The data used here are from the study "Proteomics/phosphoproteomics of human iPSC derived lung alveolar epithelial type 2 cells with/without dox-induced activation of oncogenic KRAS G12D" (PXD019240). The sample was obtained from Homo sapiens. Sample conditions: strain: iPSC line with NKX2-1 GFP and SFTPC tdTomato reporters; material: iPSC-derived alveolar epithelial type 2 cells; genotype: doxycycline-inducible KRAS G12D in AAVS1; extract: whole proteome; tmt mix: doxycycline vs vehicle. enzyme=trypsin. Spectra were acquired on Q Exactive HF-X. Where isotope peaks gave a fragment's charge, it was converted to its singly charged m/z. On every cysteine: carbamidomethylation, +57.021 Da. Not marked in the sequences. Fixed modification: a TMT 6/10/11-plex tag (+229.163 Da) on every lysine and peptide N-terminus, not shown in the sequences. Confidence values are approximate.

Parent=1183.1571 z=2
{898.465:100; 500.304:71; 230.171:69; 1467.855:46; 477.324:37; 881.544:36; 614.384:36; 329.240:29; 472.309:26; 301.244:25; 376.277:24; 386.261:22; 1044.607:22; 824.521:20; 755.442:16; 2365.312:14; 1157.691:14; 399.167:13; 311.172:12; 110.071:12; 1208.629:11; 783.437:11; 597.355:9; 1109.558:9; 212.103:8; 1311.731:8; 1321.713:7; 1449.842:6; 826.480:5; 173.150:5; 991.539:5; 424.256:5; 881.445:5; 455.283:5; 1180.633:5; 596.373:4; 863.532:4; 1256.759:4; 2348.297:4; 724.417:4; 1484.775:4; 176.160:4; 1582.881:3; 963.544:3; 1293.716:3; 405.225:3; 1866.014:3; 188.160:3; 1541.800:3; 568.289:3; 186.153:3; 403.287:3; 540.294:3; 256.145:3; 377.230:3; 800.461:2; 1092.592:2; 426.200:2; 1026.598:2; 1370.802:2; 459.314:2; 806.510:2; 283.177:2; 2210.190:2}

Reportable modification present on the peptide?
None.

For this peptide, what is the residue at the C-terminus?
The residue is lysine (K).

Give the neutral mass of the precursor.
2364.300 Da, which is the difference m/z − 1.00728 multiplied by 2.

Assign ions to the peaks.
- 376.277: y1 +K
- 477.324: y2 +T
- 614.384: y3 +H
- 824.521: y5 +PL
- 881.544: y6 +G
- 1044.607: y7 +Y
- 1157.691: y8 +L
- 1256.759: y9 +V
- 1370.802: y10 +N
- 1467.855: y11 +P
- 1582.881: y12 +D
- 1866.014: y14 +PW
- 329.240: b1 +V
- 386.261: b2 +G
- 500.304: b3 +N
- 597.355: b4 +P
- 783.437: b5 +W
- 898.465: b6 +D
- 1109.558: b8 +PN
- 1208.629: b9 +V
- 1321.713: b10 +L
- 1484.775: b11 +Y
- 1541.800: b12 +G
- 459.314: y2-H2O
- 596.373: y3-H2O
- 806.510: y5-H2O
- 863.532: y6-H2O
- 1026.598: y7-H2O
- 1449.842: y11-H2O
- 881.445: b6-NH3
- 301.244: a1
- 472.309: a3
- 755.442: a5
- 1180.633: a9
- 1293.716: a10
- 2365.312: p
- 212.103: NP internal
- 311.172: PNV internal
- 399.167: PWD internal
- 405.225: GPLH internal
- 424.256: PNVL internal
- 426.200: DPNV internal
- 110.071: H immonium
- 230.171: cleaved tag

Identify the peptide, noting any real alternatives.
VGNPWDPNVLYGPLHTK 99%